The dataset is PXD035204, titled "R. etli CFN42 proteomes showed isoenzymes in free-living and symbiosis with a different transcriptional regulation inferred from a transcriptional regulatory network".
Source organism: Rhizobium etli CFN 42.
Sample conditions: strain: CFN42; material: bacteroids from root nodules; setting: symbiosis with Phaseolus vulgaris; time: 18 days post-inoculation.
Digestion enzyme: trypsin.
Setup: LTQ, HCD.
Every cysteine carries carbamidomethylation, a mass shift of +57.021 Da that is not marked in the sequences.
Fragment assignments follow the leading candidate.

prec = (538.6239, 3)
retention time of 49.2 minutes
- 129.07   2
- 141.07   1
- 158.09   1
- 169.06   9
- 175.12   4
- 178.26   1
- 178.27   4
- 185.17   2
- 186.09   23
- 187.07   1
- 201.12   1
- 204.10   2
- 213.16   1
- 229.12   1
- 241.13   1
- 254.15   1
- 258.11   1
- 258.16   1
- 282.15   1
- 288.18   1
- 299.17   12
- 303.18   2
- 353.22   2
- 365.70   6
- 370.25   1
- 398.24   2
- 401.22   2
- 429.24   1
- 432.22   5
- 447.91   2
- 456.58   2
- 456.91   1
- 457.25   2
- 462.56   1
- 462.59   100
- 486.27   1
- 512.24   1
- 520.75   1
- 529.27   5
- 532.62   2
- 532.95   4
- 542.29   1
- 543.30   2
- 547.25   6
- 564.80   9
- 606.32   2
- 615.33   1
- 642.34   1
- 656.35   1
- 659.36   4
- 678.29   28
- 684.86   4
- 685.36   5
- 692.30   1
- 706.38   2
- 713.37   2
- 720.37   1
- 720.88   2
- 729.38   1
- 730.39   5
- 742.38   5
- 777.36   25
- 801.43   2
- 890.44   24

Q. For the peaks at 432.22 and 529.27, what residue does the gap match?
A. The spacing of 97.05 matches proline (P), whose residue mass is 97.05.

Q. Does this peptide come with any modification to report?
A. Negative.

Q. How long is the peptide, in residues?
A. Length: 14 residues.

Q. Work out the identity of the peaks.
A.
* 175.12 = y1+ +R
* 303.18 = y3+ +GA
* 432.22 = y4+ +E
* 529.27 = y5+ +P
* 564.80 = y10++
* 462.59 = y12+++ +TR
* 229.12 = b2+ +LD
* 486.27 = b4+ +TR
* 543.30 = b9++
* 656.35 = b11++ +PE
* 684.86 = b12++ +G
* 720.37 = b13++ +A
* 158.09 = y1-NH3+
* 742.38 = y13-NH3++
* 201.12 = a2+
* 532.62 = p-H2O+++
* 532.95 = p-NH3+++
* 685.36 = b12++ isotope
* 720.88 = b13++ isotope

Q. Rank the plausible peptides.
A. LDTRPQFARPEGAR
Estimated probability: 98%
Another precursor seems to contribute: GQLVMDQER (2+), giving b2+ 186.09, b3+ 299.17, b4+ 398.24, y4+ 547.25, y5+ 678.29, y6+ 777.36, y7+ 890.44